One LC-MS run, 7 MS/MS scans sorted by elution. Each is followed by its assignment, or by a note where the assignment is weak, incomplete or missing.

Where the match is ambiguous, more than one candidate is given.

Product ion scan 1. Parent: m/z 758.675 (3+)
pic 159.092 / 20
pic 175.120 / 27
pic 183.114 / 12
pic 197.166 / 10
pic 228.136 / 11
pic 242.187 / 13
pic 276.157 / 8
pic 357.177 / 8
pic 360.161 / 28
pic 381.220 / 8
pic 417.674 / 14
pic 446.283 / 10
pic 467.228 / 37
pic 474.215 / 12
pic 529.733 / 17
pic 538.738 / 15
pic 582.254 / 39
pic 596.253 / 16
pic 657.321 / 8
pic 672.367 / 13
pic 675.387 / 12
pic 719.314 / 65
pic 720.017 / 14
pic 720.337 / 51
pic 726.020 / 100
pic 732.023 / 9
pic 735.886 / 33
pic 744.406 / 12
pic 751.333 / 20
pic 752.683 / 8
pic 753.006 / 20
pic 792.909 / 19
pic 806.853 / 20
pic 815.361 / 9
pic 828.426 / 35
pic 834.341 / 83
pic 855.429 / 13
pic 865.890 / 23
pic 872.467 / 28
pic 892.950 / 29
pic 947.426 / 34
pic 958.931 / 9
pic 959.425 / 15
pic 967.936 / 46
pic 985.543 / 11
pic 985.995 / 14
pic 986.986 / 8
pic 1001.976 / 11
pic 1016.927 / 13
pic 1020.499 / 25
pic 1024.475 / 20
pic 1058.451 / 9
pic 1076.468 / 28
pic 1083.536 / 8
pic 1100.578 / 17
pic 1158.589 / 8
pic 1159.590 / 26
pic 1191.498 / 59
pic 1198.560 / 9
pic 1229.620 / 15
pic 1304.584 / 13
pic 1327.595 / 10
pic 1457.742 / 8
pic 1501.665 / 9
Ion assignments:
precursor-H3PO4+++ 726.020
y6+ 834.341
y5+ 719.314
y9+ 1191.498
y16-H3PO4++ 967.936
y4+ 582.254
y3+ 467.228
y7+ 947.426
y5++ 360.161
y8+ 1076.468
b8-H3PO4+ 872.467
y1+ 175.120
y14-H3PO4++ 865.890
y17-H3PO4++ 1024.475
y12-H3PO4++ 751.333
precursor-NH3+++ 753.006
y8-H2O++ 529.733
b10-H3PO4+ 1100.578
y9++ 596.253
y8++ 538.738
b11-H3PO4+ 1229.620
y6++ 417.674
y10+ 1304.584
y16++ 1016.927
b2+ 242.187
b7-H3PO4+ 744.406
y7++ 474.215
b6+ 675.387
b9-H3PO4+ 985.543
b11+ 1327.595
b4+ 446.283
y8-H2O+ 1058.451
y13-H3PO4++ 815.361
b10+ 1198.560
y12-H3PO4+ 1501.665
b13-H3PO4+ 1457.742
b9+ 1083.536
int(QID) 357.177
ID: KLGFTQS(+79.97)QIDEIDHDYER
Assignment confidence: 99%
Next best: -
Neutral mass: 2273.003 Da

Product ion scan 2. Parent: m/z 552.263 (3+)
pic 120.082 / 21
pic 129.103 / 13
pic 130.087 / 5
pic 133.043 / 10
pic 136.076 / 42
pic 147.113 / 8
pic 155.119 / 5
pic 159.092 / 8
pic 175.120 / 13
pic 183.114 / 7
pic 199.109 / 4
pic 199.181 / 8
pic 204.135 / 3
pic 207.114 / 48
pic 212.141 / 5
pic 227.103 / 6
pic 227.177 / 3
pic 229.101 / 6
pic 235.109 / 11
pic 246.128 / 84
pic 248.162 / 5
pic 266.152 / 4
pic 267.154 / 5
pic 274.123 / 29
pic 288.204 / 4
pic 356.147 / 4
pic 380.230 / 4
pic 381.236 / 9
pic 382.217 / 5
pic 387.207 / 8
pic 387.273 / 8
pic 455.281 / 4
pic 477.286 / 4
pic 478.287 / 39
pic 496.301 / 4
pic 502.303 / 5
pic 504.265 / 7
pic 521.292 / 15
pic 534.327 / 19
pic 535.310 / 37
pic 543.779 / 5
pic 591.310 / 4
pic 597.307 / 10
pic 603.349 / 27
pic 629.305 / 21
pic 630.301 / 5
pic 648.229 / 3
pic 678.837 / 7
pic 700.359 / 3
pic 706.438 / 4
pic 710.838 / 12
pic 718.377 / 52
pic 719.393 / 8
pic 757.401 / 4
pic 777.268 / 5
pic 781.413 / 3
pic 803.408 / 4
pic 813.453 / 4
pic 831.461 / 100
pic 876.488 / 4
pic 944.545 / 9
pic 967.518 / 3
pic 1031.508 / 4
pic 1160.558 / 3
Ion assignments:
a2+ 207.114
imm(Y) 136.076
y11++ 629.305
imm(F) 120.082
y1-H2O+ 129.103
y12++ 710.838
b2+ 235.109
y11-CH4SO++ 597.307
y1+ 147.113
y12-CH4SO++ 678.837
y2+ 248.162
y1-NH3+ 130.087
y9+ 1031.508
y9-CH4SO+ 967.518
y7+ 781.413
y10+ 1160.558
ID: SFYPEEVSSM(+15.99)VLTK with a sodium ion in place of a proton (+21.982 Da); the site is not settled
Assignment confidence: 75%
Next best: none of these 25%
Neutral mass: 1653.767 Da

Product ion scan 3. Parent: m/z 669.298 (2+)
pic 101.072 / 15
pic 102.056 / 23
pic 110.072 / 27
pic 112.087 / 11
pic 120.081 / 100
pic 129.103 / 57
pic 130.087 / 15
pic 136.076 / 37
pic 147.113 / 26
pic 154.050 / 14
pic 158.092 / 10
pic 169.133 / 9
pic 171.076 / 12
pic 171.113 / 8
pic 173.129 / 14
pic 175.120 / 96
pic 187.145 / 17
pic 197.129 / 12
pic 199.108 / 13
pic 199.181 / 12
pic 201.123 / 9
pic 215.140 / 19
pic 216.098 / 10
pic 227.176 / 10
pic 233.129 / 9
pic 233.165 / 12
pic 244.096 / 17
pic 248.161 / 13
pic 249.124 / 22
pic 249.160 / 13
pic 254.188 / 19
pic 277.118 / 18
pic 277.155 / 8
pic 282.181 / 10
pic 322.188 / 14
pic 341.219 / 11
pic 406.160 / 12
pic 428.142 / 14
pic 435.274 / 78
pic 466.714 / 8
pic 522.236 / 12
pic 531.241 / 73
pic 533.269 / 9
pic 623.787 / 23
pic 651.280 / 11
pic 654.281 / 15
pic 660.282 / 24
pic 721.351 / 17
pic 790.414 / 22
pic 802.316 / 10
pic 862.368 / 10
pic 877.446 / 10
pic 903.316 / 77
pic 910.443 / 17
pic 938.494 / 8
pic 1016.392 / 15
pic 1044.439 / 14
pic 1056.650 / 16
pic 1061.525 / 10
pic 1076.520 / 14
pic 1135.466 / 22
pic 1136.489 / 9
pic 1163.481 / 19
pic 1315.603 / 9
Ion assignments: none
ID: not identified
Neutral mass: 1336.581 Da

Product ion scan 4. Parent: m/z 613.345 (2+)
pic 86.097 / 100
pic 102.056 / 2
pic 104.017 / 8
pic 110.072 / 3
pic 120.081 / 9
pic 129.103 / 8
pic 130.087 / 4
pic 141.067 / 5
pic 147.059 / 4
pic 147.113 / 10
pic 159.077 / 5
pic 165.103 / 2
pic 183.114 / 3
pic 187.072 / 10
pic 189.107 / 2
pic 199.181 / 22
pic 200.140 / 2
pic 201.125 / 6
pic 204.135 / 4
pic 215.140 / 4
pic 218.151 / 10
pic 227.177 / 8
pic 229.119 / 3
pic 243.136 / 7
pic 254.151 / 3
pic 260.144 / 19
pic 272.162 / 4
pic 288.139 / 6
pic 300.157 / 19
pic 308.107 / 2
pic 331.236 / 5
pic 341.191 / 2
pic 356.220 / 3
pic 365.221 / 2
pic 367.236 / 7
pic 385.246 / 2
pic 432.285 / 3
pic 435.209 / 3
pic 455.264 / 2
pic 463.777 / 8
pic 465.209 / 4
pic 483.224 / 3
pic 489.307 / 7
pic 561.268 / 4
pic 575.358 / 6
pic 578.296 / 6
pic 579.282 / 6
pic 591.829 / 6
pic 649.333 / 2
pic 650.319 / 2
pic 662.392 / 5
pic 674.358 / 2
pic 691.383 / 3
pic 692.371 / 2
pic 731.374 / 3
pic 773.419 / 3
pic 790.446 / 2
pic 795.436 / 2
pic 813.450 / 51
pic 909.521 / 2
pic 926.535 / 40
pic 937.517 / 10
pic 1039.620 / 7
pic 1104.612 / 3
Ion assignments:
imm(L/I) 86.097
y8+ 813.450
y9+ 926.535
int(LI-CO) 199.181
b3+ 300.157
b2+ 187.072
y2+ 218.151
y1+ 147.113
y1-H2O+ 129.103
int(LI) 227.177
y10+ 1039.620
y5+ 489.307
y2-NH3+ 201.125
a2+ 159.077
y3+ 331.236
a3+ 272.162
y1-NH3+ 130.087
int(TI) 215.140
y4+ 432.285
int(DL) 229.119
y8-H2O+ 795.436
y2-H2O+ 200.140
int(LGTI) 385.246
ID: ADLINN(-17.03)LGTIAK
Assignment confidence: 35%
Next best: ADLIN(-17.03)NLGTIAK 35%; none of these 30%
Positional isomers that this scan does not fully resolve.
Neutral mass: 1224.675 Da

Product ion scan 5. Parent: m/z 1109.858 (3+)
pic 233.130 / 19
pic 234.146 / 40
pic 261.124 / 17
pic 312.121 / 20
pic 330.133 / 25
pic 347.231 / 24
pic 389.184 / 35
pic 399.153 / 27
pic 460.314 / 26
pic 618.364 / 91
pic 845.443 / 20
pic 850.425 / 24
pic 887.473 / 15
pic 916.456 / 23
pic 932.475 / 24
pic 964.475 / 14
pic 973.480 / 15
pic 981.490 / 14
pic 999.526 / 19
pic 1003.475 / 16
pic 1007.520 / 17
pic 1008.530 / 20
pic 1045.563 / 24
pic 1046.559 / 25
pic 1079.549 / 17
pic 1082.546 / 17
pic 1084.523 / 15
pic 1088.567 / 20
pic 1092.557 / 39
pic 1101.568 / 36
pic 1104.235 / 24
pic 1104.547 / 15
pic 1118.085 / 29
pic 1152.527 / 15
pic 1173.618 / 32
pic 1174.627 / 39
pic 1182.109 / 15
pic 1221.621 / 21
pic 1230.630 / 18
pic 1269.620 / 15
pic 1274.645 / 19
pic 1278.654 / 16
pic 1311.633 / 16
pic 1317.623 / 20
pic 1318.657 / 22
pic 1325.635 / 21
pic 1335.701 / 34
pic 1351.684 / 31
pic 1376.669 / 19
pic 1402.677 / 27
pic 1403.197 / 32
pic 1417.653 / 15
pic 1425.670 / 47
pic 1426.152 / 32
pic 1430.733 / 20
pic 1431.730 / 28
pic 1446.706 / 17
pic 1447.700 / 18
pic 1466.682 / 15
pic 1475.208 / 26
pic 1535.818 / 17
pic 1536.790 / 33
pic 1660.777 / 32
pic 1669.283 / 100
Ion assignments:
y2+ 234.146
y15+ 1335.701
y23++ 1118.085
b4-H2O+ 399.153
y4+ 460.314
y11-NH3+ 1046.559
b3+ 330.133
y3+ 347.231
y11-H2O+ 1045.563
y26++ 1318.657
b3-H2O+ 312.121
y28-NH3++ 1447.700
y21-NH3++ 1007.520
y17+ 1535.818
y24++ 1182.109
ID: EAESC(+57.02)DC(+57.02)LQGFQLTH(+15.99)SLGGGTGSGMGTLLISK
Assignment confidence: 15%
Next best: EAESC(+57.02)DC(+57.02)LQGFQLTH(+15.99)SLGGGTGSGMGTLLLSK 15%; EAESC(+57.02)DC(+57.02)LQGFQLTHSLGGGTGSGM(+15.99)GTLLISK 10%; none of these 60%
Neutral mass: 3326.552 Da

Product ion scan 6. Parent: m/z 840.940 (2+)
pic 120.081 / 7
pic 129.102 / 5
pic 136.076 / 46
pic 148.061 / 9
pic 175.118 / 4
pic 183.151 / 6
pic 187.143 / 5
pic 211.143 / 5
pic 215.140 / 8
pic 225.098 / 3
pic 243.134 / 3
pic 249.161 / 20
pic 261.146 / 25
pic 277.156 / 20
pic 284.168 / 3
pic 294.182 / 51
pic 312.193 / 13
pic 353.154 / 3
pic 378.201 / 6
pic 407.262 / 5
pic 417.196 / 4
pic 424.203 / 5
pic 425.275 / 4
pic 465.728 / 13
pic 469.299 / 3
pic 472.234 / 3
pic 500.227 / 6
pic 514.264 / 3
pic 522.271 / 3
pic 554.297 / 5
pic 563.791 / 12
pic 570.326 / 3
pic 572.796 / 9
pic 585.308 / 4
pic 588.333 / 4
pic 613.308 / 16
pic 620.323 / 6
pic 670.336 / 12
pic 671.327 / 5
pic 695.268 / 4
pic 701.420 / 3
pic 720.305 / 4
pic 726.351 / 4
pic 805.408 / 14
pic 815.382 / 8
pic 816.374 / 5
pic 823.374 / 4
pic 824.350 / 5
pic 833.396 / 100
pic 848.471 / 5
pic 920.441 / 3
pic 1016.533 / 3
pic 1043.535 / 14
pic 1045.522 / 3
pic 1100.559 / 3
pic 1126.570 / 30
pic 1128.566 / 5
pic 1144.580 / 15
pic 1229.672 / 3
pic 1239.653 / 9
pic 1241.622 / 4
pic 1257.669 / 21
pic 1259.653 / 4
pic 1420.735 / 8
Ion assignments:
b7+ 833.396
int(PIT-H2O) 294.182
imm(Y) 136.076
b10-H2O+ 1126.570
y2+ 261.146
b11+ 1257.669
int(LY-CO) 249.161
int(LY) 277.156
b5+ 613.308
b10+ 1144.580
b9+ 1043.535
int(PIT) 312.193
b8++ 465.728
b10-H2O++ 563.791
b6+ 670.336
y1+ 148.061
b11-H2O+ 1239.653
b10++ 572.796
b12+ 1420.735
b7-H2O+ 815.382
int(IT) 215.140
imm(F) 120.081
y5-H2O+ 620.323
b4+ 500.227
int(PI-CO) 183.151
int(TLY) 378.201
b7-NH3+ 816.374
y3+ 424.203
y7+ 848.471
int(PI) 211.143
int(IT-CO) 187.143
int(PITL) 425.275
b7++ 417.196
b2+ 225.098
y2-H2O+ 243.134
a11+ 1229.672
b3+ 353.154
b9++ 522.271
a4+ 472.234
int(PITLYL) 701.420
ID: HSQFIGYPITLYLE
Assignment confidence: 50%
Next best: HSQFLGYPITLYLE 50%
These differ only by I and L, which have the same mass.
Neutral mass: 1679.865 Da

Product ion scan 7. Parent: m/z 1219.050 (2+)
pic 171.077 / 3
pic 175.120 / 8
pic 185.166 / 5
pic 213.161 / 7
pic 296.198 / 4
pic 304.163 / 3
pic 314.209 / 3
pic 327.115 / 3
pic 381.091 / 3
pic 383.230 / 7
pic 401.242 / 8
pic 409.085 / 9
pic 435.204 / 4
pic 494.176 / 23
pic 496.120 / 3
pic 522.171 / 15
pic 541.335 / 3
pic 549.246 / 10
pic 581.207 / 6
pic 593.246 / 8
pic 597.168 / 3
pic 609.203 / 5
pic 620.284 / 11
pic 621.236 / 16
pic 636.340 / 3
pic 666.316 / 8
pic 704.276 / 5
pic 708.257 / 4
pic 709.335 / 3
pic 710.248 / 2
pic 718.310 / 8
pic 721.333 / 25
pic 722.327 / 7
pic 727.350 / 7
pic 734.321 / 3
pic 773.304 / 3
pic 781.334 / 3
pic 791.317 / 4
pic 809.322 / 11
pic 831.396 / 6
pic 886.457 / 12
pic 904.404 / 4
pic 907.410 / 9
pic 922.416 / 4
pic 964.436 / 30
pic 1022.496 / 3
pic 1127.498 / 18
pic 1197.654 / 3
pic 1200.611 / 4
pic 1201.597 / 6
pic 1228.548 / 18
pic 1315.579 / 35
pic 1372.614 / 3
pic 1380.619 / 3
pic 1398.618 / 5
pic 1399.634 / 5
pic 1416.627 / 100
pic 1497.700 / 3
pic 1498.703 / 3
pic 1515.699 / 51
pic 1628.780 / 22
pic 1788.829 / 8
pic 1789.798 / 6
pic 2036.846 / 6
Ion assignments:
y12+ 1416.627
y13+ 1515.699
y11+ 1315.579
y8+ 964.436
y6+ 721.333
y14+ 1628.780
y10+ 1228.548
y9+ 1127.498
int(PC(+47.98)C(+57.02)IV) 621.236
int(PC(+47.98)C(+57.02)I) 522.171
y5+ 620.284
b7+ 809.322
y4+ 549.246
int(PC(+47.98)C(+57.02)) 409.085
y7+ 907.410
b4+ 401.242
y1+ 175.120
b2+ 213.161
b4-H2O+ 383.230
y17+ 2036.846
a2+ 185.166
y12-H2O+ iso1 1399.634
y12-H2O+ 1398.618
b3-H2O+ 296.198
b7-H2O+ 791.317
y3+ 435.204
y2+ 304.163
int(SPC(+47.98)C(+57.02)) 496.120
b3+ 314.209
ID: LVTSPC(+47.98)C(+57.02)IVTSTYGWTANMER
Assignment confidence: 90%
Next best: -
Neutral mass: 2436.085 Da

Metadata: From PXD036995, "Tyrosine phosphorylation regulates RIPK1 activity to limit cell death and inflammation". Taxon: Homo sapiens. Sample conditions: strain: HEK293T; material: cells; genotype: overexpression of Flag-tagged human RIPK1; treatment: anti-Flag pull-down of Flag-RIPK1; extract: anti-Flag immunoprecipitate, in-gel tryptic digest. The digest was prepared with trypsin. Which instrument and fragmentation? Orbitrap Fusion and HCD.